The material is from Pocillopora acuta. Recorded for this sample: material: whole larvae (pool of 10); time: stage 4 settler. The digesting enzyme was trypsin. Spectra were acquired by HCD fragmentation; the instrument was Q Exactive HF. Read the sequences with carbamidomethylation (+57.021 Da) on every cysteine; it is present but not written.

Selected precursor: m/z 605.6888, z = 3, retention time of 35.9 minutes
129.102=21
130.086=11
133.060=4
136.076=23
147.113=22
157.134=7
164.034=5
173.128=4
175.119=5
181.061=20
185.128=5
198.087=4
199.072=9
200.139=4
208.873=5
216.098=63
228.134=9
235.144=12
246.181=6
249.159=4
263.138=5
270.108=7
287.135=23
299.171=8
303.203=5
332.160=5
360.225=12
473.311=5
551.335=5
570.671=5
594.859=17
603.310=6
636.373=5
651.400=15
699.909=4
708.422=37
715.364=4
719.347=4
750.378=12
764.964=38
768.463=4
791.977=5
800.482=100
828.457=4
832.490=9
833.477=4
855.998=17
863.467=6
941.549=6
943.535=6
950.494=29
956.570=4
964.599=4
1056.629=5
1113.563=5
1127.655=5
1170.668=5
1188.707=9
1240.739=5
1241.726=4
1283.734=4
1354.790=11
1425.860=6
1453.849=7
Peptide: SQALNLSIRPVYLGGVK, probability 99%
Chemical formula: C82H139N23O23 | Monoisotopic mass: 1814.0414 Da | Error: +1.7 ppm | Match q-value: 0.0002 | Observed mass: 1814.045 Da | Residues the ladder does not order: S1-Q2, S7-R9, P10-V11
Assigned peaks:
129.102=21 "y1-H2O"
130.086=11 "y1-NH3"
133.060=4 "unknown"
136.076=23 "Y immonium"
147.113=22 "y1"
157.134=7 "internal AL-CO"
164.034=5 "unknown"
173.128=4 "unknown"
175.119=5 "unknown"
181.061=20 "unknown"
185.128=5 "internal AL"
198.087=4 "b2-H2O"
199.072=9 "b2-NH3"
200.139=4 "internal LN-CO"
208.873=5 "unknown"
216.098=63 "b2"
228.134=9 "internal LN"
235.144=12 "internal VY-CO"
246.181=6 "y2"
249.159=4 "unknown"
263.138=5 "internal VY"
270.108=7 "b3-NH3"
287.135=23 "b3"
299.171=8 "internal ALN"
303.203=5 "y3"
332.160=5 "unknown"
360.225=12 "y4"
473.311=5 "y5"
551.335=5 "unknown"
570.671=5 "unknown"
594.859=17 "y11++"
603.310=6 "unknown"
636.373=5 "y6"
651.400=15 "y12++"
699.909=4 "y13-NH3++"
708.422=37 "y13++"
715.364=4 "unknown"
719.347=4 "unknown"
750.378=12 "unknown"
764.964=38 "y14++"
768.463=4 "unknown"
791.977=5 "y15-NH3++"
800.482=100 "y15++"
828.457=4 "unknown"
832.490=9 "y8"
833.477=4 "unknown"
855.998=17 "y16-NH3++"
863.467=6 "unknown"
941.549=6 "unknown"
943.535=6 "unknown"
950.494=29 "unknown"
956.570=4 "unknown"
964.599=4 "unknown"
1056.629=5 "unknown"
1113.563=5 "unknown"
1127.655=5 "unknown"
1170.668=5 "unknown"
1188.707=9 "y11"
1240.739=5 "unknown"
1241.726=4 "unknown"
1283.734=4 "unknown"
1354.790=11 "unknown"
1425.860=6 "unknown"
1453.849=7 "unknown"